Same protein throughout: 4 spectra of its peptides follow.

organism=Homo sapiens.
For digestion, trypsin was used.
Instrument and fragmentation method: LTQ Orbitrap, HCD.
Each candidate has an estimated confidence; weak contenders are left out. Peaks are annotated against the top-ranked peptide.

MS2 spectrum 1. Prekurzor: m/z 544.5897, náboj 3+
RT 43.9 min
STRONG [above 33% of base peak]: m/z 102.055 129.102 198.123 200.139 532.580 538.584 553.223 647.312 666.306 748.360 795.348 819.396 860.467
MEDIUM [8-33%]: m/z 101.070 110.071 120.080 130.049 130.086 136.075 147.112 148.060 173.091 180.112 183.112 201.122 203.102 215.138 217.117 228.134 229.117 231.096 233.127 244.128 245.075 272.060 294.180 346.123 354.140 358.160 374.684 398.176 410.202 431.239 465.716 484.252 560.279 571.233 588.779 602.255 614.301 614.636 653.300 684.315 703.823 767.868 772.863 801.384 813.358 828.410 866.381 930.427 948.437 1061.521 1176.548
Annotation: 147.112 [y1 +K], 294.180 [y2 +F], 431.239 [y3 +H], 560.279 [y4 +E], 647.312 [y5 +S], 748.360 [y6 +T], 374.684 [y6^2], 819.396 [y7 +A], 410.202 [y7^2], 948.437 [y8 +E], 1061.521 [y9 +L], 1176.548 [y10 +D], 588.779 [y10^2], 653.300 [y11^2 +E], 703.823 [y12^2 +T], 767.868 [y13^2 +K], 571.233 [b5], 684.315 [b6 +L], 813.358 [b7 +E], 129.102 [y1-H2O], 130.086 [y1-NH3], 801.384 [y7-H2O], 930.427 [y8-H2O], 465.716 [y8-H2O^2], 553.223 [b5-H2O], 666.306 [b6-H2O], 795.348 [b7-H2O], 398.176 [b7-H2O^2], 866.381 [b8-H2O], 198.123 [a2], 538.584 [prec-H2O^3], 173.091 [internal AT], 201.122 [internal DL-CO], 203.102 [internal TE-CO], 229.117 [internal DL], 231.096 [internal TE], 245.075 [internal ED], 346.123 [internal TED], 354.140 [internal SEH], 358.160 [internal EDL], 102.055 [imm E], 110.071 [imm H], 120.080 [imm F]
Proposed peptides:
1. N[Ammonia-loss]KTEDLEATSEHFK (prob. 0.90)

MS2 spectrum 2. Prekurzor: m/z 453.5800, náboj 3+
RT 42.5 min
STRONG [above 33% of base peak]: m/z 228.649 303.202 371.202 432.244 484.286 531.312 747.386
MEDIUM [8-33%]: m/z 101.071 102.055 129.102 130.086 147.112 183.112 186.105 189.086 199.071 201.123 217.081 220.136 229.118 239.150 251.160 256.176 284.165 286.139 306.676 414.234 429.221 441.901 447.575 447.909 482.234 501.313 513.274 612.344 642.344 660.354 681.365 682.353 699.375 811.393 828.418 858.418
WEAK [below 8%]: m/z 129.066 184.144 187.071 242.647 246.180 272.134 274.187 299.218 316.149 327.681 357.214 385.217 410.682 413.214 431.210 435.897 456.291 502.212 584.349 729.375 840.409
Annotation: 147.112 [y1 +K], 246.180 [y2 +V], 303.202 [y3 +G], 432.244 [y4 +E], 531.312 [y5 +V], 660.354 [y6 +E], 747.386 [y7 +S], 256.176 [b2 +VR], 371.202 [b3 +N[Deamidated]], 186.105 [b3^2], 484.286 [b4 +L], 242.647 [b4^2], 612.344 [b5 +Q], 306.676 [b5^2], 699.375 [b6 +S], 828.418 [b7 +E], 129.102 [y1-H2O], 130.086 [y1-NH3], 414.234 [y4-H2O], 642.344 [y6-H2O], 729.375 [y7-H2O], 858.418 [y8-NH3], 429.221 [y8-H2O^2], 239.150 [b2-NH3], 681.365 [b6-H2O], 682.353 [b6-NH3], 811.393 [b7-NH3], 456.291 [a4], 584.349 [a5], 447.575 [prec-H2O^3], 447.909 [prec-NH3^3], 187.071 [internal EG], 189.086 [internal SE-CO], 199.071 [internal SE-H2O], 201.123 [internal N[Deamidated]L-CO], 217.081 [internal SE], 229.118 [internal N[Deamidated]L], 272.134 [internal RN[Deamidated]], 286.139 [internal VEG], 316.149 [internal SEV], 385.217 [internal RN[Deamidated]L], 513.274 [internal RN[Deamidated]LQ], 101.071 [imm Q], 102.055 [imm E]
Proposed peptides:
1. VRN[Deamidated]LQSEVEGVK (prob. 0.99)

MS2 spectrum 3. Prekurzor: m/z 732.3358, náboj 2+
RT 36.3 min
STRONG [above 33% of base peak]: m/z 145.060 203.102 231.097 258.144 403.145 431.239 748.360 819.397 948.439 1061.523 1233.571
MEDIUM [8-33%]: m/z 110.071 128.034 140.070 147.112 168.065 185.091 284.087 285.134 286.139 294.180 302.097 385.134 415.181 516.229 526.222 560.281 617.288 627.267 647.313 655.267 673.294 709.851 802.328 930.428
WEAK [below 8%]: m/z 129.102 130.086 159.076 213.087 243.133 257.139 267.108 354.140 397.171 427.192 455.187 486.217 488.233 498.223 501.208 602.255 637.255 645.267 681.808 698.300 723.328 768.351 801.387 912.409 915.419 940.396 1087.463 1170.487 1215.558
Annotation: 147.112 [y1 +K], 294.180 [y2 +F], 431.239 [y3 +H], 560.281 [y4 +E], 647.313 [y5 +S], 748.360 [y6 +T], 819.397 [y7 +A], 948.439 [y8 +E], 1061.523 [y9 +L], 1233.571 [y10 +D[Carbamidomethyl]], 617.288 [y10^2], 681.808 [y11^2 +E], 231.097 [b2 +TE], 403.145 [b3 +D[Carbamidomethyl]], 516.229 [b4 +L], 645.267 [b5 +E], 1170.487 [b10], 129.102 [y1-H2O], 130.086 [y1-NH3], 801.387 [y7-H2O], 930.428 [y8-H2O], 1215.558 [y10-H2O], 673.294 [y11-NH3^2], 213.087 [b2-H2O], 385.134 [b3-H2O], 498.223 [b4-H2O], 698.300 [b6-H2O], 203.102 [a2], 488.233 [a4], 723.328 [prec-H2O^2], 243.133 [internal LE], 257.139 [internal HF-CO], 258.144 [internal D[Carbamidomethyl]L-CO], 267.108 [internal EH], 284.087 [internal ED[Carbamidomethyl]-H2O], 285.134 [internal HF], 286.139 [internal D[Carbamidomethyl]L], 302.097 [internal ED[Carbamidomethyl]], 354.140 [internal SEH], 397.171 [internal ED[Carbamidomethyl]L-H2O], 415.181 [internal ED[Carbamidomethyl]L], 455.187 [internal TSEH], 486.217 [internal D[Carbamidomethyl]LEA], 501.208 [internal SEHF], 110.071 [imm H]
Proposed peptides:
1. TED[Carbamidomethyl]LEATSEHFK (prob. 0.90)

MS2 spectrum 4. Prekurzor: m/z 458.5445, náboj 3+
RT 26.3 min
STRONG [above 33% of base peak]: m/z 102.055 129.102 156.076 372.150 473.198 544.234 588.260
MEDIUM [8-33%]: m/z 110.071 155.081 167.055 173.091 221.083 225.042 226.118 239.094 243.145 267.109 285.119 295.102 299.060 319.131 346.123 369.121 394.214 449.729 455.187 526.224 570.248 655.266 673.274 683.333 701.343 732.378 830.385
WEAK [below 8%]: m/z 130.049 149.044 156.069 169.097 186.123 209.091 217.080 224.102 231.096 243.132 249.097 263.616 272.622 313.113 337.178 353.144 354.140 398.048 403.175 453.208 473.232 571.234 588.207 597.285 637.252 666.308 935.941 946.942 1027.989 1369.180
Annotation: 156.076 [y1 +H], 285.119 [y2 +E], 372.150 [y3 +S], 473.198 [y4 +T], 544.234 [y5 +A], 272.622 [y5^2], 673.274 [y6 +E], 243.145 [b2 +NK], 473.232 [b4 +TE], 588.260 [b5 +D], 701.343 [b6 +L], 830.385 [b7 +E], 267.109 [y2-H2O], 354.140 [y3-H2O], 455.187 [y4-H2O], 526.224 [y5-H2O], 263.616 [y5-H2O^2], 655.266 [y6-H2O], 226.118 [b2-NH3], 570.248 [b5-H2O], 571.234 [b5-NH3], 683.333 [b6-H2O], 155.081 [internal AT-H2O], 173.091 [internal AT], 217.080 [internal SE], 231.096 [internal TE], 243.132 [internal LE], 346.123 [internal TED], 102.055 [imm E], 110.071 [imm H]
Proposed peptides:
1. NKTEDLEATSEH (prob. 0.98)

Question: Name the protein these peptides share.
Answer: Vesicle-associated membrane protein 8 (VAMP8, Q9BV40).

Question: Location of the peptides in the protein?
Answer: VRNLQSEVEGVK (13-24), NKTEDLEATSEH (46-57), NKTEDLEATSEHFK (46-59), TEDLEATSEHFK (48-59).

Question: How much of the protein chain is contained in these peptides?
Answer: 26 of 100 residues, which is 26%.